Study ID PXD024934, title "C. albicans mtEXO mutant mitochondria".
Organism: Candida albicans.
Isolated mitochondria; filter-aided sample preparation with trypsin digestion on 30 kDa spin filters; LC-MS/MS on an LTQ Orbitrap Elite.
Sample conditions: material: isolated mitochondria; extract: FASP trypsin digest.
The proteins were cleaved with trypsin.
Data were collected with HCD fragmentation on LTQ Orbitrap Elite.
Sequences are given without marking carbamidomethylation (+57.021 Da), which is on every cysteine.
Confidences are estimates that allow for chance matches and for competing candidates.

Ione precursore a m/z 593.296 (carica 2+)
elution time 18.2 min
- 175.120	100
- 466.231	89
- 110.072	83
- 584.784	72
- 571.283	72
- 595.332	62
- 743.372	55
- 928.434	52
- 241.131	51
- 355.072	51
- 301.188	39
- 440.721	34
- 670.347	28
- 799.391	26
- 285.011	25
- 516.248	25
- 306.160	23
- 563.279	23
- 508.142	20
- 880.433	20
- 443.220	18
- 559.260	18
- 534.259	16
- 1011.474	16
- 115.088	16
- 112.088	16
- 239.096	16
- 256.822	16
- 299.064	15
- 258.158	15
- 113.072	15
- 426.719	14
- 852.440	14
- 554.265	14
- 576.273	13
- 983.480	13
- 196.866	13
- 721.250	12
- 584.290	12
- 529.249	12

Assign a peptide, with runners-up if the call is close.
TREEVQHMR, probability 0.99

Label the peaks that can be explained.
Imm-H (110.07) | Imm-R-NH3 (112.09) | y(1)+ (175.12) | b(2)-NH3+ (241.13) | b(2)+ (258.16) | y(2)+ (306.16) | b(7)++ (440.72) | y(3)+ (443.22) | b(4)+ (516.25) | y(8)-NH3++ (534.26) | y(4)+ (571.28) | p-H2O++ (584.29) | p-NH3++ (584.78) | y(5)+ (670.35) | b(6)+ (743.37) | y(6)+ (799.39) | a(7)+ (852.44) | b(7)+ (880.43) | y(7)+ (928.43) | a(8)+ (983.48) | b(8)+ (1011.47)

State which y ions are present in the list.
y1, y2, y3, y4, y5, y6 and y7.

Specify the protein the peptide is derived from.
Pyruvate dehydrogenase E1 component subunit alpha (PDA1, Q5A0Z9), residues 303 to 311.

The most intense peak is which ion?
m/z 175.120 is labelled y(1)+, which refers to the last residue (R), charge 1+.